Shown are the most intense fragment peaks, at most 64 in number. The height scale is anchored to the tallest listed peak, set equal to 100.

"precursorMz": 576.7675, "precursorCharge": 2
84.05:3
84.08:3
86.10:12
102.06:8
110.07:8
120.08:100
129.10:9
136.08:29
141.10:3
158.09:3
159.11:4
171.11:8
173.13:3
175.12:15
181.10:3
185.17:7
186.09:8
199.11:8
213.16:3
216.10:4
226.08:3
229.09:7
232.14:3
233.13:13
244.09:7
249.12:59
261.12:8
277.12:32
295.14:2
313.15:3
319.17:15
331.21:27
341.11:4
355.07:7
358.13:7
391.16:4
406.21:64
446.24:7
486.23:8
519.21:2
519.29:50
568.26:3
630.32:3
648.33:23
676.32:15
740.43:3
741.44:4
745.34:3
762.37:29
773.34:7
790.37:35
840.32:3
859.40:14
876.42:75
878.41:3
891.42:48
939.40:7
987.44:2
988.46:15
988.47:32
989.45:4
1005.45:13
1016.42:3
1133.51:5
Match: FENNEISGSR [near certain]
PTMs: none
Formula: C47H73N15O19
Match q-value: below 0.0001
Neutral mass: 1151.520 Da
Explained peaks:
120.08	imm. F
876.42	y8
406.21	y4
249.12	a2
519.29	y5
277.12	b2
762.37	y7
648.33	y6
319.17	y3
175.12	y1
86.10	imm. L/I
102.06	imm. E
244.09	internal-EN
229.09	internal-NN
358.13	internal-ENN
216.10	internal-EN-28
391.16	b3
158.09	y1-17
226.08	internal-EN-18
630.32	y6-18
745.34	y7-17
84.05	imm. E-18

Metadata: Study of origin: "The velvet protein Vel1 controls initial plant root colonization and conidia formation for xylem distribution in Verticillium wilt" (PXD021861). Taxon: Verticillium dahliae JR2. Sample details: strain: JR2; material: mycelium; medium: potato dextrose medium; time: 72 h growth; extract: GFP-Trap affinity pull-down. The protein sample was treated with trypsin for digestion. Note that the instrument was Q Exactive HF. Processing: isotope clusters collapsed and converted to charge 1; other peaks left as measured.